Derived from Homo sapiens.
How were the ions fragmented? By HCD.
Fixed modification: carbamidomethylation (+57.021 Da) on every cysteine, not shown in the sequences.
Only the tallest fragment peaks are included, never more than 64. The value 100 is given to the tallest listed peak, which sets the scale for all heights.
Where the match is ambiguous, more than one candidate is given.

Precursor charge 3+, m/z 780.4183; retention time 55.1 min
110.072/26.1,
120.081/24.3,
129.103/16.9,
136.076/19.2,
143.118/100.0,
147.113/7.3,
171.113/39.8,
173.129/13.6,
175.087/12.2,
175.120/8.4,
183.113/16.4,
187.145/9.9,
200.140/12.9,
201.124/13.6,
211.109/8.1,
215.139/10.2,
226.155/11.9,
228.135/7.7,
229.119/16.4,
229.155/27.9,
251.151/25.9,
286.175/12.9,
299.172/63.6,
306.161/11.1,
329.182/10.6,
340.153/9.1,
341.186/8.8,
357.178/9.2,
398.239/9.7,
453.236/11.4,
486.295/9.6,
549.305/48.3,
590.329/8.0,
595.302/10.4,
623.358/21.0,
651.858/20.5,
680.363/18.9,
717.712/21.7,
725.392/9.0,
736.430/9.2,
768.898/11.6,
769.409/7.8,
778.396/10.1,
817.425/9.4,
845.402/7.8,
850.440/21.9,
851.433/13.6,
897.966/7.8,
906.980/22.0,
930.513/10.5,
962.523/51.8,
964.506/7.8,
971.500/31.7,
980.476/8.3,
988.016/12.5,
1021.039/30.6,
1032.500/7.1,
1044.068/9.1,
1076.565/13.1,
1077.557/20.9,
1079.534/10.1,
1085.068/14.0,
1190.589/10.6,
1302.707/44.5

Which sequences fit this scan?
1. GIQVEIYSFPKDPEIHLSGPL: 99%

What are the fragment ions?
{"229.155": "y(2)", "286.175": "y(3)", "486.295": "y(5)", "623.358": "y(6)", "736.430": "y(7)", "962.523": "y(9)", "1077.557": "y(10)", "1302.707": "y(12)", "651.858": "y(12)(2+)", "725.392": "y(13)(2+)", "850.440": "y(15)(2+)", "906.980": "y(16)(2+)", "971.500": "y(17)(2+)", "1021.039": "y(18)(2+)", "1085.068": "y(19)(2+)", "171.113": "b(2)", "299.172": "b(3)", "398.239": "b(4)", "1076.565": "y(19)-NH3(2+)", "143.118": "a(2)", "173.129": "int LS-CO", "183.113": "int LS-H2O", "200.140": "int QV-CO", "201.124": "int LS", "211.109": "int VE-H2O", "226.155": "int PK", "228.135": "int QV", "229.119": "int VE", "251.151": "int IH", "357.178": "int QVE", "590.329": "int PEIHL", "680.363": "int PKDPEI", "110.072": "imm. H", "120.081": "imm. F", "136.076": "imm. Y"}

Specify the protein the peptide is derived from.
Vascular cell adhesion protein 1 (VCAM1, P19320), residues 107 to 127.

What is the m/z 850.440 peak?
The annotation at m/z 850.440 is y(15)(2+), which stands for the last 15 residues (YSFPKDPEIHLSGPL), charge 2+.

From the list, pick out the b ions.
b2, b3 and b4.

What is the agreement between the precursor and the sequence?
Compared with the calculated m/z (780.4142), the error amounts to +5.2 ppm.